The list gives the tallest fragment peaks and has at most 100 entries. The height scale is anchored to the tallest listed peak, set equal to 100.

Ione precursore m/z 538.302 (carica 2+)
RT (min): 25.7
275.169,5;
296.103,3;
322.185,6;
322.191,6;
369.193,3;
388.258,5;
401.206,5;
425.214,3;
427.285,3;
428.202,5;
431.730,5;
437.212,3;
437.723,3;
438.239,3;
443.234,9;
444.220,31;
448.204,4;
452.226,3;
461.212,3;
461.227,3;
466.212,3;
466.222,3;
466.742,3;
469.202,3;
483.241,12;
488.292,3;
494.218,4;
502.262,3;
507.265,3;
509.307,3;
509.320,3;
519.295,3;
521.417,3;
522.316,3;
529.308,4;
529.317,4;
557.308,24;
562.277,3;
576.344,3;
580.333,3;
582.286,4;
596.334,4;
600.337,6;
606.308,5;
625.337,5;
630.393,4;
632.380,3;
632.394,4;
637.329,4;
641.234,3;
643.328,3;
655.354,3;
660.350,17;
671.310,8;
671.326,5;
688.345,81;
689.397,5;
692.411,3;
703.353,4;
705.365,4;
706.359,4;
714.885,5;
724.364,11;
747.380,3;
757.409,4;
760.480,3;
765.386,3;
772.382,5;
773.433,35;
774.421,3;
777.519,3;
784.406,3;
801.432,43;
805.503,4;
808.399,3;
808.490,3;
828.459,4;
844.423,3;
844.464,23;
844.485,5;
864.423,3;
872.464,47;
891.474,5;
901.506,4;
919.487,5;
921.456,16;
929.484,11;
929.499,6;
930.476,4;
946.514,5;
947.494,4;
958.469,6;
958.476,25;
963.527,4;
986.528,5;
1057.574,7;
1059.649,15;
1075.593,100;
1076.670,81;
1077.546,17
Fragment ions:
275.169,y3
388.258,y4
519.295,y5
632.380,y6
919.487,y9
444.220,b4
557.308,b5
688.345,b6
801.432,b7
872.464,b8
929.484,b9
502.262,y5-NH3
671.310,b6-NH3
784.406,b7-NH3
529.308,a5
660.350,a6
773.433,a7
1075.593,precursor
401.206,int ATDL
Likeliest peptide: RATDLMLAGK [very high, 99%]
Molecular formula: C45H82N14O14S
Monoisotopic mass: 1074.5856 Da
Share of listed intensity explained: 47%
Cleavages seen: 7 of 9
From protein: Adenosylhomocysteinase (ahcY, A0A3M7TG64)
Taxon: Chryseobacterium nematophagum
Measured neutral mass: 1074.589 Da

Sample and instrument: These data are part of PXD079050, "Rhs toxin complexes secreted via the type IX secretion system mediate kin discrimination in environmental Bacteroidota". The sample is from Chryseobacterium nematophagum. Conditions of this sample: material: culture supernatant (secreted proteins); time: overnight culture; extract: TCA precipitation. Enzymatic digestion was performed using trypsin. Analysis was carried out on timsTOF HT.